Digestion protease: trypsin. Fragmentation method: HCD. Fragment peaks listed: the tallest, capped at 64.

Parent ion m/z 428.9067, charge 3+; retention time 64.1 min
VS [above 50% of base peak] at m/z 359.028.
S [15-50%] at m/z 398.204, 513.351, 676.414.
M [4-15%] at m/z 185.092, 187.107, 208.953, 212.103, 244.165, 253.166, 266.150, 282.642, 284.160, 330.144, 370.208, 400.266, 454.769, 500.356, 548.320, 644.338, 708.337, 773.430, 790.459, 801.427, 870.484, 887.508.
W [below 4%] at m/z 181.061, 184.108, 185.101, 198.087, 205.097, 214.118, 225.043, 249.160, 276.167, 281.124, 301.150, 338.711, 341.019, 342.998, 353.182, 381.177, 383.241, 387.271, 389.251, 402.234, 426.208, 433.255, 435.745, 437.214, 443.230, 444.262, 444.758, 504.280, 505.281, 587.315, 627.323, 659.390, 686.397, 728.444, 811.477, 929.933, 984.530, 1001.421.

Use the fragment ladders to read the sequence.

The precursor ion at m/z 428.9067 carries charge 3+, so its neutral mass is 1283.698 Da.

y series, read from the C-terminus, starting from water plus a proton (19.018):
y2 244.165: +225.147 = perhaps K + P (order unknown)
y3 400.266: +156.101 = R
y4 513.351: +113.085 = L/I
y5 676.414: +163.063 = Y
y6 790.459: +114.045 = N
y7 887.508: +97.049 = P
What remains between the final y ion and the whole peptide (MH+)? 397.20 = an unread stretch

b series read N-terminus first; origin at a proton (1.007):
b2 185.092: +184.085 = perhaps P + S (order unknown)
b3 284.160: +99.068 = V
b4 398.204: +114.044 = N

Together the steps give [184.085]VNPNYLR[225.147], with each open stretch written as its mass. Any L could be I.

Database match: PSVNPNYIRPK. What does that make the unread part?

The gap of 184.085 is PS, calculated 184.085.
The gap of 225.147 is PK, calculated 225.148.
Calculated mass 1283.699 Da; observed 1283.698 Da.

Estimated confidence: confident, 99%
Identified fragments:
b(4): 398.20
y(5): 676.41
y(4): 513.35
b(2): 185.09
y(3): 400.27
y(7)-17: 870.48
y(7): 887.51
y(6): 790.46
b(3)-18: 266.15
y(6)-17: 773.43
b(3): 284.16
y(2): 244.17
a(4): 370.21
b(4)-17: 381.18
y(7)-17^2+: 435.75
internal-YIR: 433.26
internal-SVN: 301.15
y(8)-17: 984.53
y(5)-17: 659.39
y(3)-17: 383.24
y(5)^2+: 338.71
y(7)^2+: 444.26